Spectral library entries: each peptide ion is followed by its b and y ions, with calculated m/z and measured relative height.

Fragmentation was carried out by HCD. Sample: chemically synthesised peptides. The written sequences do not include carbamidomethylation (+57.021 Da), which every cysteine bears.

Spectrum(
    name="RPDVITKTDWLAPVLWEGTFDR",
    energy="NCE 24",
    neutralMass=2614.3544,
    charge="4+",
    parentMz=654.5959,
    moz=[175.119, 290.146, 437.214, 455.706, 466.258, 468.257, 498.609, 512.248, 538.262, 581.341, 595.283, 606.822, 610.309, 631.352, 645.828, 663.364, 682.388, 698.883, 724.326, 747.409, 796.943, 814.422, 853.485, 910.405, 946.525, 1023.489],
    height=[3.6, 4.0, 7.5, 16.3, 6.1, 4.3, 2.5, 6.6, 9.0, 7.8, 67.6, 3.2, 9.5, 7.2, 10.4, 9.1, 7.3, 48.4, 39.4, 5.6, 69.9, 5.1, 100.0, 28.3, 17.3, 6.0],
    label=["y(1)", "y(2)", "y(3)", "y(7) 2+", "b(12) 3+", "b(4)", "b(13) 3+", "y(8) 2+", "y(4)", "b(5)", "y(5)", "b(10) 2+", "y(10) 2+", "b(16) 3+", "y(11) 2+", "b(11) 2+", "b(6)", "b(12) 2+", "y(6)", "b(13) 2+", "b(14) 2+", "b(21) 3+", "b(15) 2+", "y(7)", "b(16) 2+", "y(8)"]
)

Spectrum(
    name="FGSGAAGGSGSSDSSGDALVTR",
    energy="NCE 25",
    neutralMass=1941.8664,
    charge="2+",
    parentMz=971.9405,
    moz=[276.167, 375.235, 420.188, 488.319, 491.225, 762.350, 797.869, 826.380, 869.896, 1020.496, 1107.528, 1194.560, 1251.581, 1338.613, 1395.635, 1452.656, 1523.693],
    height=[18.2, 20.3, 19.4, 15.7, 18.0, 21.4, 16.0, 20.1, 32.2, 28.6, 32.4, 17.5, 47.9, 37.4, 36.4, 100.0, 66.8],
    label=["y(2)", "y(3)", "b(5)", "y(4)", "b(6)", "y(17) 2+", "y(18) 2+", "y(19) 2+", "y(20) 2+", "y(10)", "y(11)", "y(12)", "y(13)", "y(14)", "y(15)", "y(16)", "y(17)"]
)

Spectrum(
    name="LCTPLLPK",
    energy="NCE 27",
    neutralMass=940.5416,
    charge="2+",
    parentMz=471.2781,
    moz=[147.113, 244.166, 274.122, 284.197, 334.721, 357.250, 375.170, 414.736, 470.334, 472.222, 567.386, 585.307, 668.434, 698.391, 795.443, 828.465],
    height=[6.4, 55.1, 48.4, 6.3, 1.9, 10.9, 7.5, 12.9, 3.6, 2.8, 54.3, 11.3, 100.0, 3.6, 1.1, 44.4],
    label=["y(1)", "y(2)", "b(2)", "y(5) 2+", "y(6) 2+", "y(3)", "b(3)", "y(7) 2+", "y(4)", "b(4)", "y(5)", "b(5)", "y(6)", "b(6)", "b(7)", "y(7)"]
)

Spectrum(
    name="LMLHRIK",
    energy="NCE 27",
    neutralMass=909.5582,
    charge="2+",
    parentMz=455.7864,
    moz=[147.113, 245.132, 260.197, 277.182, 326.192, 333.724, 358.216, 382.734, 399.244, 416.298, 495.275, 553.357, 651.376, 666.441, 764.460, 797.481],
    height=[7.7, 43.0, 3.3, 13.0, 5.0, 64.5, 3.7, 4.2, 58.6, 16.4, 3.4, 61.7, 8.8, 100.0, 7.0, 19.1],
    label=["y(1)", "b(2)", "y(2)", "y(4) 2+", "b(5) 2+", "y(5) 2+", "b(3)", "b(6) 2+", "y(6) 2+", "y(3)", "b(4)", "y(4)", "b(5)", "y(5)", "b(6)", "y(6)"]
)

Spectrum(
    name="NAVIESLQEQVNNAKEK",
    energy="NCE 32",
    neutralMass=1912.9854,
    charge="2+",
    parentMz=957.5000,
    moz=[147.113, 186.087, 276.155, 285.156, 398.240, 404.250, 475.287, 589.330, 703.373, 758.884, 802.442, 815.426, 1059.543, 1187.601, 1300.686, 1387.718, 1516.760, 1629.844],
    height=[15.2, 39.6, 5.9, 100.0, 12.2, 10.8, 9.3, 7.8, 24.9, 8.7, 11.2, 11.6, 24.2, 23.5, 16.4, 33.7, 30.8, 25.5],
    label=["y(1)", "b(2)", "y(2)", "b(3)", "b(4)", "y(3)", "y(4)", "y(5)", "y(6)", "y(13) 2+", "y(7)", "y(14) 2+", "y(9)", "y(10)", "y(11)", "y(12)", "y(13)", "y(14)"]
)

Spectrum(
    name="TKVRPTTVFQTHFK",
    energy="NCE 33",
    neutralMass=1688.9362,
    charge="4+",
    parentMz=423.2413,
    moz=[147.113, 216.124, 230.150, 243.163, 266.648, 291.690, 294.181, 295.184, 329.218, 342.214, 404.211, 431.240, 442.272, 453.745, 485.319, 487.605, 504.269, 515.806, 530.303, 532.288, 603.319, 660.346, 683.420, 730.904, 784.468, 807.415, 883.536, 906.483, 1030.604],
    height=[84.2, 10.2, 21.9, 10.9, 9.4, 4.8, 81.3, 16.7, 7.4, 11.9, 32.5, 70.7, 53.6, 6.1, 5.2, 19.4, 5.3, 14.5, 12.8, 100.0, 9.0, 56.4, 14.3, 7.8, 36.3, 97.2, 38.6, 12.2, 4.9],
    label=["y(1)", "y(3) 2+", "b(2)", "b(4) 2+", "y(4) 2+", "b(5) 2+", "y(2)", "b(8) 3+", "b(3)", "b(6) 2+", "y(6) 2+", "y(3)", "b(8) 2+", "y(7) 2+", "b(4)", "y(12) 3+", "y(8) 2+", "b(9) 2+", "y(13) 3+", "y(4)", "y(10) 2+", "y(5)", "b(6)", "y(12) 2+", "b(7)", "y(6)", "b(8)", "y(7)", "b(9)"]
)

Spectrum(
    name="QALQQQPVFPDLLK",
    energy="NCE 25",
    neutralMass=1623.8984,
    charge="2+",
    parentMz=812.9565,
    moz=[147.113, 200.103, 260.197, 313.187, 373.281, 441.246, 464.779, 488.308, 528.808, 569.304, 585.361, 592.837, 656.867, 697.363, 713.409, 732.429, 748.927, 831.497, 893.484, 928.550, 1040.552, 1056.609, 1184.667, 1252.632, 1312.726, 1365.716, 1425.810, 1478.800],
    height=[3.8, 7.9, 4.7, 17.4, 4.2, 11.3, 1.1, 1.1, 0.4, 11.9, 41.6, 2.6, 4.9, 15.5, 9.2, 20.7, 0.7, 2.6, 5.2, 100.0, 10.7, 17.0, 17.6, 1.2, 11.4, 1.2, 6.4, 1.3],
    label=["y(1)", "b(2)", "y(2)", "b(3)", "y(3)", "b(4)", "y(8) 2+", "y(4)", "y(9) 2+", "b(5)", "y(5)", "y(10) 2+", "y(11) 2+", "b(6)", "y(12) 2+", "y(6)", "y(13) 2+", "y(7)", "b(8)", "y(8)", "b(9)", "y(9)", "y(10)", "b(11)", "y(11)", "b(12)", "y(12)", "b(13)"]
)

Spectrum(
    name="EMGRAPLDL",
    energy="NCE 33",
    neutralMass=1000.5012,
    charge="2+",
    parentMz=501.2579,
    moz=[132.102, 247.129, 261.090, 457.266, 474.213, 545.250, 741.425, 755.387, 870.414, 872.466],
    height=[100.0, 76.5, 4.2, 8.2, 13.5, 12.1, 83.3, 41.9, 68.9, 22.9],
    label=["y(1)", "y(2)", "b(2)", "y(4)", "b(4)", "b(5)", "y(7)", "b(7)", "b(8)", "y(8)"]
)

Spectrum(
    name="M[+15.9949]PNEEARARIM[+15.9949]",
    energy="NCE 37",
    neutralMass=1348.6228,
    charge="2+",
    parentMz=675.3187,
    moz=[166.053, 245.095, 279.137, 367.211, 431.732, 435.238, 496.253, 506.276, 536.254, 592.796, 601.801, 1071.500],
    height=[45.7, 17.4, 14.6, 19.3, 22.4, 8.4, 14.7, 21.9, 61.0, 30.7, 100.0, 18.5],
    label=["y(1)", "b(2)", "y(2)", "y(6) 2+", "y(7) 2+", "y(3)", "y(8) 2+", "y(4)", "b(9) 2+", "b(10) 2+", "y(10) 2+", "b(9)"]
)

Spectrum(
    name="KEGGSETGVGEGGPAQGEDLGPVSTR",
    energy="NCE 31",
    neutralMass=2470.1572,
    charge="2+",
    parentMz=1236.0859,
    moz=[175.119, 258.145, 276.167, 315.166, 363.199, 372.188, 459.220, 462.267, 559.320, 588.262, 616.341, 689.310, 729.425, 746.332, 813.890, 844.452, 845.400, 891.935, 902.421, 942.458, 973.495, 1030.516, 1031.464, 1088.485, 1107.517, 1145.507, 1158.575, 1172.038, 1229.612, 1313.597, 1326.665, 1383.686, 1440.708, 1498.677, 1569.750, 1626.772, 1742.746, 1782.862, 1855.830, 1883.909, 1912.852],
    height=[20.4, 5.0, 12.5, 4.4, 37.2, 5.4, 7.3, 3.3, 30.1, 31.6, 47.1, 20.8, 100.0, 12.0, 2.0, 23.2, 50.6, 2.2, 9.7, 1.0, 5.4, 39.7, 42.2, 8.3, 5.7, 11.4, 14.2, 2.8, 3.9, 8.2, 24.6, 14.7, 37.5, 1.5, 6.7, 40.5, 10.5, 9.4, 2.0, 7.0, 1.8],
    label=["y(1)", "b(2)", "y(2)", "b(3)", "y(3)", "b(4)", "b(5)", "y(4)", "y(5)", "b(6)", "y(6)", "b(7)", "y(7)", "b(8)", "y(17) 2+", "y(8)", "b(9)", "y(19) 2+", "b(10)", "y(20) 2+", "y(9)", "y(10)", "b(11)", "b(12)", "y(24) 2+", "b(13)", "y(11)", "y(25) 2+", "y(12)", "b(15)", "y(13)", "y(14)", "y(15)", "b(17)", "y(16)", "y(17)", "b(19)", "y(19)", "b(20)", "y(20)", "b(21)"]
)

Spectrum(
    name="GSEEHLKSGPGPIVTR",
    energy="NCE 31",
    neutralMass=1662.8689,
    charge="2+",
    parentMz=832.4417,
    moz=[175.119, 403.146, 540.205, 631.372, 653.289, 695.894, 739.446, 781.384, 796.468, 868.416, 883.500, 1011.595, 1124.679, 1289.648],
    height=[19.8, 15.9, 45.2, 25.2, 58.7, 12.9, 20.2, 11.8, 33.0, 9.0, 97.5, 100.0, 52.0, 6.7],
    label=["y(1)", "b(4)", "b(5)", "y(12) 2+", "b(6)", "y(13) 2+", "y(7)", "b(7)", "y(8)", "b(8)", "y(9)", "y(10)", "y(11)", "b(13)"]
)